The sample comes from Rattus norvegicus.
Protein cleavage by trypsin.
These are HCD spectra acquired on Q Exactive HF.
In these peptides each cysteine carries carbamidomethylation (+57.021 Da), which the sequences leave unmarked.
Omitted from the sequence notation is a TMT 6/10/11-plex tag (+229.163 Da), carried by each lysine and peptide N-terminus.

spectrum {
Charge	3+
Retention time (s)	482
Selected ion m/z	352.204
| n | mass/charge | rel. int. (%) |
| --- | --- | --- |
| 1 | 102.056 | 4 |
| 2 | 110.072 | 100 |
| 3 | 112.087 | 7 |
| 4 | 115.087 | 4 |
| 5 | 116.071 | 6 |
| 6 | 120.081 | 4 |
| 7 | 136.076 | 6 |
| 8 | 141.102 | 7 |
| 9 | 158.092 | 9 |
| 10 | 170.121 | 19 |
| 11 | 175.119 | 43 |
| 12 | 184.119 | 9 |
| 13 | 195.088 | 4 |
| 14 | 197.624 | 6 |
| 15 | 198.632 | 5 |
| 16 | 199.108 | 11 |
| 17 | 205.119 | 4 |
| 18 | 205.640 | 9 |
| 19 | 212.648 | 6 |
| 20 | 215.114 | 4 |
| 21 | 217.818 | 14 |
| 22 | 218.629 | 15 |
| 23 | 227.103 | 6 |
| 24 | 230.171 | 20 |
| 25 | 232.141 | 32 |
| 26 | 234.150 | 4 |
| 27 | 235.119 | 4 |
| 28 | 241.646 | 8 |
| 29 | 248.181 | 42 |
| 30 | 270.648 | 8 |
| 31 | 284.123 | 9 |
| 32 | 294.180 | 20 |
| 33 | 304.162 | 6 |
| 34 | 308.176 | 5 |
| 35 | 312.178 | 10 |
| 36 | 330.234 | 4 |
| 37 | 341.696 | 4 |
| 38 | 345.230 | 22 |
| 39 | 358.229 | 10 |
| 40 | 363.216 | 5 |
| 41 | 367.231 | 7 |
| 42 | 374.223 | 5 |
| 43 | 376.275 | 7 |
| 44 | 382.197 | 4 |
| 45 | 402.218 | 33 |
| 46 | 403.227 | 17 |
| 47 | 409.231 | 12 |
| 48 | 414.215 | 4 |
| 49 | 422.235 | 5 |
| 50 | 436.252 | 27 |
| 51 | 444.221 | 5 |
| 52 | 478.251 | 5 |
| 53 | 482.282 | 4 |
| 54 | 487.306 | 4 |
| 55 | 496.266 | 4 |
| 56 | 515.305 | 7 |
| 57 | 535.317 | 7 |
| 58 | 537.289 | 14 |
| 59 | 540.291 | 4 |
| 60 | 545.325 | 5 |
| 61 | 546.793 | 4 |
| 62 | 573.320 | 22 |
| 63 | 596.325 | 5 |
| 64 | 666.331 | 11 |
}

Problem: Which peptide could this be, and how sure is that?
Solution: GATGGHIGR, near certain

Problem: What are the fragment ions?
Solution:
110.07: imm H
112.09: imm R-NH3
158.09: y1-NH3+
175.12: y1+
215.11: y2-NH3+
230.17: cleaved tag
232.14: y2+
241.65: y4++
330.23: a2+
358.23: b2+
403.23: b7-H2O++
482.28: y4+
545.33: a5+
573.32: b5+
596.33: y6+

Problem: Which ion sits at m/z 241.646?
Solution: The ion at m/z 241.646 is y4++, corresponding to the last 4 residues (HIGR), charge 2+.

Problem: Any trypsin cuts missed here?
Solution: Zero missed sites.